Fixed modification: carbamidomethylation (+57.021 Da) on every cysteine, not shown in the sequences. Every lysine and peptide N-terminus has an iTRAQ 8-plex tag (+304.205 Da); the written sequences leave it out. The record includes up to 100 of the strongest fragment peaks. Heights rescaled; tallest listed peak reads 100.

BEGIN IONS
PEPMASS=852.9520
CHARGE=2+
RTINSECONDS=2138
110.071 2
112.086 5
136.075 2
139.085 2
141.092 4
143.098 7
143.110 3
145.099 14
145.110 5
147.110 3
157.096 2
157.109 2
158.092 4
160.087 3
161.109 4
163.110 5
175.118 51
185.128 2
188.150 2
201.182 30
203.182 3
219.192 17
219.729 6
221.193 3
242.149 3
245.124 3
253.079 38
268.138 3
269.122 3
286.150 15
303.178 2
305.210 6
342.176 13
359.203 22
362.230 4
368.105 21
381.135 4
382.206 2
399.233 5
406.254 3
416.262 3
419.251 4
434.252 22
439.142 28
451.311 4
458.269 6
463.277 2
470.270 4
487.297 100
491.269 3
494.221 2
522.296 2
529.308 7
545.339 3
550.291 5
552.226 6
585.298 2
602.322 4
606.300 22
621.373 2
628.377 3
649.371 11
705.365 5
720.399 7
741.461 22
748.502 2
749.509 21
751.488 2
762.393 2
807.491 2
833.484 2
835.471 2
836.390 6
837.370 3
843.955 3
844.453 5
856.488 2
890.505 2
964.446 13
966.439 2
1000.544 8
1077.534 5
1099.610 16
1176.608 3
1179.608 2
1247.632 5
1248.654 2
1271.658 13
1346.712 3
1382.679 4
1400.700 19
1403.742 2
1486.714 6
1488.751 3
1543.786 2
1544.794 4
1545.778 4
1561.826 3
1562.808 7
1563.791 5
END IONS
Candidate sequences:
- EGDVGSDLVAVPSR	99%
Mods: only the fixed ones
Calculated mass: 1703.8997 Da
Mass error: -6.0 ppm
Share of listed intensity explained: 36%
Bond coverage: 12 of 13
Assignments:
- 175.118: y1
- 359.203: y3
- 458.269: y4
- 529.308: y5
- 628.377: y6
- 741.461: y7
- 856.488: y8
- 1000.544: y10
- 1099.610: y11
- 1271.658: y13
- 434.252: b1
- 491.269: b2
- 606.300: b3
- 705.365: b4
- 762.393: b5
- 964.446: b7
- 1077.534: b8
- 1176.608: b9
- 1247.632: b10
- 1346.712: b11
- 157.109: y1-H2O
- 158.092: y1-NH3
- 245.124: y2-NH3
- 342.176: y3-NH3
- 362.230: y7-H2O^2
- 406.254: a1
- 463.277: a2
- 843.955: precursor-H2O^2
- 844.453: precursor-NH3^2
- 112.086: imm. R-NH3
- 305.210: intact tag

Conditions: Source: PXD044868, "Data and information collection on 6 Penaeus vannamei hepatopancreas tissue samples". The sample analysed here came from Penaeus vannamei. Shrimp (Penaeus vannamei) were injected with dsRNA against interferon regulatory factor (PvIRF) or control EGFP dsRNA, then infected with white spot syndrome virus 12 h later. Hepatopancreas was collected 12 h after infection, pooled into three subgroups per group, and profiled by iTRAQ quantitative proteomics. The sample: material: hepatopancreas; treatment: white spot syndrome virus infection; time: 12 h post infection. Protease for the digest: trypsin. MS/MS acquired on Q Exactive HF.